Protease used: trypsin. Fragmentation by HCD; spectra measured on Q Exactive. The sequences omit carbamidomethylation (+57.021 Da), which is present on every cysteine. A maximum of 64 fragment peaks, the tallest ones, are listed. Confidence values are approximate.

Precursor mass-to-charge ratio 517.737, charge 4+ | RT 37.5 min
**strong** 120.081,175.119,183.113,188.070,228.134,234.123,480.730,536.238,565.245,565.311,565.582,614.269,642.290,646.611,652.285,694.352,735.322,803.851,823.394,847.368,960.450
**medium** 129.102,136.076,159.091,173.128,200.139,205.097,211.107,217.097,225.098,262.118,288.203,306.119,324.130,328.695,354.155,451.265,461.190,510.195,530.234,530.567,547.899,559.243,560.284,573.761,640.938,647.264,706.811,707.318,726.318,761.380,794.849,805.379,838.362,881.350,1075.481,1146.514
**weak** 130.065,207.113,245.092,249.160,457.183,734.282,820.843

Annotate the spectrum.
m/z 175.119: y1
m/z 288.203: y2
m/z 451.265: y3
m/z 565.311: y4
m/z 694.352: y5
m/z 823.394: y6
m/z 960.450: y7
m/z 480.730: y7++
m/z 1075.481: y8
m/z 1146.514: y9
m/z 573.761: y9++
m/z 642.290: y10++
m/z 706.811: y11++
m/z 735.322: y12++
m/z 803.851: y13++
m/z 536.238: y13+++
m/z 847.368: y14++
m/z 565.245: y14+++
m/z 614.269: y15+++
m/z 652.285: y16+++
m/z 228.134: b2
m/z 805.379: y6-H2O
m/z 726.318: y12-H2O++
m/z 794.849: y13-H2O++
m/z 838.362: y14-H2O++
m/z 211.107: b2-NH3
m/z 200.139: a2
m/z 225.098: internal SH
m/z 234.123: internal NF-CO
m/z 262.118: internal NF
m/z 306.119: internal HGE-H2O
m/z 324.130: internal HGE
m/z 461.190: internal HGEH
m/z 510.195: internal HEEN
m/z 120.081: immonium F
m/z 136.076: immonium Y
m/z 565.582: y14+++ iso1
m/z 707.318: y11++ iso1

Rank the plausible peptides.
{"LNFSHGEHADHEENYIR": "firm"}

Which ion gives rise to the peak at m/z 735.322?
The ion y12++ accounts for m/z 735.322: the last 12 residues (GEHADHEENYIR), charge 2+.